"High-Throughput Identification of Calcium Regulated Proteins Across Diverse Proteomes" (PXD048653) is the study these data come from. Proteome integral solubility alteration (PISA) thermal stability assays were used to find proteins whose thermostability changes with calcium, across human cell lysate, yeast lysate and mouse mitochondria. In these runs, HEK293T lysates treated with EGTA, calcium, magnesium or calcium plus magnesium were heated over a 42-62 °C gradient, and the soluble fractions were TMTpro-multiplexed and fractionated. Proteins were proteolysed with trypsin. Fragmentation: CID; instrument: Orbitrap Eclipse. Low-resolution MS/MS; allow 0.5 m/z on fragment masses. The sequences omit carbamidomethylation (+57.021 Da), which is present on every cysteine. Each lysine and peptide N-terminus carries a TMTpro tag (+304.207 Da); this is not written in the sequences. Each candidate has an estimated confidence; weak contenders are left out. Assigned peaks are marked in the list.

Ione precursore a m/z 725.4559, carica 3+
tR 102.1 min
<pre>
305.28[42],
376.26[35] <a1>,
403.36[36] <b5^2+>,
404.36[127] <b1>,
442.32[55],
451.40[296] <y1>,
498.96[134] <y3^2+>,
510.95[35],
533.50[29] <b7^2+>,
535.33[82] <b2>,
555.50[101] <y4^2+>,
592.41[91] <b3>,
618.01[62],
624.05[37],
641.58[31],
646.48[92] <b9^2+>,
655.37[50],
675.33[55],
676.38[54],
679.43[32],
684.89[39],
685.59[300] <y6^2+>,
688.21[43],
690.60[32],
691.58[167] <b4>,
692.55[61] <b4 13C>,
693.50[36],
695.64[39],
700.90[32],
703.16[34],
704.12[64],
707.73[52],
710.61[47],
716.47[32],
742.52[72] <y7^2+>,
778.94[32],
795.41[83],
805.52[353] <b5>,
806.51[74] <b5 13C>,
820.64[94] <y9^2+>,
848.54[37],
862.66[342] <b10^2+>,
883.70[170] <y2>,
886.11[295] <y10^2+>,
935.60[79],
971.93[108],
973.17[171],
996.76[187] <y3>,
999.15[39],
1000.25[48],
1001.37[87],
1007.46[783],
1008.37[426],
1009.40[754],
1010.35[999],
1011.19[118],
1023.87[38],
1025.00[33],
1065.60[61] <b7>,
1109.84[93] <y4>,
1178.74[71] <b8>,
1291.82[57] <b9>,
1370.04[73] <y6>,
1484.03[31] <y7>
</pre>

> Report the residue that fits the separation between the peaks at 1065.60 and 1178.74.
Peak-to-peak difference 113.14; matches leucine or isoleucine (L/I), residue mass 113.08.

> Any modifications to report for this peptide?
No, none.

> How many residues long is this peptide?
A total of 11 residues.

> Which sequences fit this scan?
{"VMGVNPYILKK": 0.99}

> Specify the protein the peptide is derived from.
Ubiquinol-cytochrome c reductase complex assembly factor 1 (UQCC1, Q9NVA1), residues 189 to 199.

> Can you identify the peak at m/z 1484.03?
It is y7 at m/z 1484.03: the last 7 residues (NPYILKK), charge 1+.